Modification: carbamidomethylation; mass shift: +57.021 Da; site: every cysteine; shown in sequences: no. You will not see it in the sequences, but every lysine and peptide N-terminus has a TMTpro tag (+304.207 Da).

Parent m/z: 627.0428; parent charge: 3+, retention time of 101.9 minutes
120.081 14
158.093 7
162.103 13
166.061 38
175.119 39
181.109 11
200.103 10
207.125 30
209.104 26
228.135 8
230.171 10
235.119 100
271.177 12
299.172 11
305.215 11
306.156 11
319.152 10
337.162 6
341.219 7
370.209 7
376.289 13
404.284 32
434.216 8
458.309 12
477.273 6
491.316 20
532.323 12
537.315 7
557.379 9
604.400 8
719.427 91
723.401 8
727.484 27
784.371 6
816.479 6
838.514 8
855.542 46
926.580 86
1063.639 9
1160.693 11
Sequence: VSLDPHAQVAVGILR (prob. 99%)
Modified residues: only the fixed ones; Chemical formula: C78[13C]7H144N22[15N]2O23; Theoretical neutral mass: 1878.1012 Da; Bond coverage: 11 of 14; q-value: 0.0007; Protein: Glycogen debranching enzyme (Agl, A6HVA9); Species: Rattus norvegicus; Residues whose order the peaks leave open: V9-A10, G12-L14
Explained peaks:
int. PH	235.119
b4	719.427
y9	926.580
y8	855.542
y1	175.119
b1	404.284
int. PH-CO	207.125
y7	727.484
int. HA	209.104
b2	491.316
a1	376.289
y2-NH3	271.177
y4	458.309
y10 2+	532.323
int. HA-CO	181.109
y11	1160.693
tag ion	305.215
int. AQV	299.172
int. PHA	306.156
int. AQ	200.103
y5	557.379
y10	1063.639
b3	604.400
int. PHAQ	434.216
int. QV	228.135
y8-NH3	838.514
y1-NH3	158.093
int. AVGI	341.219
int. AQVA	370.209
int. HAQ	337.162
b6 2+	477.273
b5	816.479

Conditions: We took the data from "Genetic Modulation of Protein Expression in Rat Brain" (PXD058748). The analysed material came from Rattus norvegicus. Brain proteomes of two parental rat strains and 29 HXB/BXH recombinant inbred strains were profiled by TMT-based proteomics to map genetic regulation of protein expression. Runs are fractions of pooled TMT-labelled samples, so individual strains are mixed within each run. Sample conditions: material: whole brain. Cleaved with trypsin. Run on Orbitrap Fusion, fragmented with HCD.